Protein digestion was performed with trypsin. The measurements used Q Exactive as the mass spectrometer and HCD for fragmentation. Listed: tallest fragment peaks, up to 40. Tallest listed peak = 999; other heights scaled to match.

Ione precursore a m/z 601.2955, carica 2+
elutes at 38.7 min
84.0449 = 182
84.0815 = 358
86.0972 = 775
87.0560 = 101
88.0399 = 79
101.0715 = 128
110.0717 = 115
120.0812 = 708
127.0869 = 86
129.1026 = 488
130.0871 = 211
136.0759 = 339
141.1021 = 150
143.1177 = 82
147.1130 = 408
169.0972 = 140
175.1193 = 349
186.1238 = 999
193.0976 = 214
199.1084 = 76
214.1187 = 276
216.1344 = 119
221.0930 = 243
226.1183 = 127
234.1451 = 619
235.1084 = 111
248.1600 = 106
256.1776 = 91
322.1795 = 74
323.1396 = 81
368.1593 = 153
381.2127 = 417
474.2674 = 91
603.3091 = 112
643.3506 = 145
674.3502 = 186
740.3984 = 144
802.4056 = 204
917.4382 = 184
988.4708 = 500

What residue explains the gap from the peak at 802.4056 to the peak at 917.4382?
The gap equals 115.0326 and corresponds to aspartate (D), which has a residue mass of 115.0269.

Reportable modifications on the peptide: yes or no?
No modifications to list.

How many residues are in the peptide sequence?
Number of residues: 11.

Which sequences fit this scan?
  NVADQAEEAVR | 99%

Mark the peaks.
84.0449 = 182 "E-H2O immonium"
84.0815 = 358 "unknown"
86.0972 = 775 "unknown"
87.0560 = 101 "a1"
88.0399 = 79 "D immonium"
101.0715 = 128 "Q immonium"
110.0717 = 115 "unknown"
120.0812 = 708 "unknown"
127.0869 = 86 "unknown"
129.1026 = 488 "unknown"
130.0871 = 211 "unknown"
136.0759 = 339 "unknown"
141.1021 = 150 "unknown"
143.1177 = 82 "unknown"
147.1130 = 408 "unknown"
169.0972 = 140 "unknown"
175.1193 = 349 "y1"
186.1238 = 999 "a2"
193.0976 = 214 "unknown"
199.1084 = 76 "unknown"
214.1187 = 276 "b2"
216.1344 = 119 "unknown"
221.0930 = 243 "unknown"
226.1183 = 127 "unknown"
234.1451 = 619 "unknown"
235.1084 = 111 "unknown"
248.1600 = 106 "unknown"
256.1776 = 91 "y2-H2O"
322.1795 = 74 "unknown"
323.1396 = 81 "unknown"
368.1593 = 153 "unknown"
381.2127 = 417 "unknown"
474.2674 = 91 "y4"
603.3091 = 112 "y5"
643.3506 = 145 "unknown"
674.3502 = 186 "y6"
740.3984 = 144 "unknown"
802.4056 = 204 "y7"
917.4382 = 184 "y8"
988.4708 = 500 "y9"

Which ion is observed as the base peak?
The m/z 186.1238 peak is a2, meaning the first 2 residues (NV), charge 1+, minus CO.

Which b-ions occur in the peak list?
b2.

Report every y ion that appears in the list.
y1, y4, y5, y6, y7, y8 and y9.

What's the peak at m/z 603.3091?
Ion y5 is the peak at m/z 603.3091: the last 5 residues (EEAVR), charge 1+.